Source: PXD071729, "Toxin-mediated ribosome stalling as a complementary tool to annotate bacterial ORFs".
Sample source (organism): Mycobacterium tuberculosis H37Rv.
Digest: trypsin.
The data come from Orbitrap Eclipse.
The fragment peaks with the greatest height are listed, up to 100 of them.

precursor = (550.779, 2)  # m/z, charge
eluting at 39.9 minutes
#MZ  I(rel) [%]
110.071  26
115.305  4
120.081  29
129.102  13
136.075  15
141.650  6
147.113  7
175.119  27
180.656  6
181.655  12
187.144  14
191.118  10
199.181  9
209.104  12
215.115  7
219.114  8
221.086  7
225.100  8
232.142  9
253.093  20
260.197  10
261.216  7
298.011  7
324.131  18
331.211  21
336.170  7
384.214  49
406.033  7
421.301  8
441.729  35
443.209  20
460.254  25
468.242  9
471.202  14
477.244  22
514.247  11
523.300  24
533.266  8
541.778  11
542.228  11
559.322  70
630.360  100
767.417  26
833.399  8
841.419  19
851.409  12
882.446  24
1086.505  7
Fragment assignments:
y1+ +R: 175.119
y2+ +G: 232.142
y3+ +V: 331.211
y4+ +E: 460.254
y5+ +V: 559.322
y6+ +A: 630.360
y7+ +H: 767.417
y7++: 384.214
y8+ +D: 882.446
y8++: 441.729
y9++ +A: 477.244
b2+ +FA: 219.114
b4+ +DH: 471.202
y2-NH3+: 215.115
y9-H2O++: 468.242
b8-H2O+: 851.409
a2+: 191.118
a4+: 443.209
p-H2O++: 541.778
internal-HA: 209.104
internal-DH-CO: 225.100
internal-DH: 253.093
internal-ADH: 324.131
Imm-H: 110.071
Imm-F: 120.081
Top candidate: FADHAVEVGR
Match confidence: very strong, 99%
PTMs: none
Chemical formula: C48H73N15O15
Theoretical neutral mass: 1099.5411 Da
Cleavages seen: 9 of 9
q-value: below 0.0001
From protein: Phosphate-specific transport system accessory protein PhoU homolog 1 (phoU1, P9WI97)
Position in protein: 193-202
Neutral mass: 1099.543 Da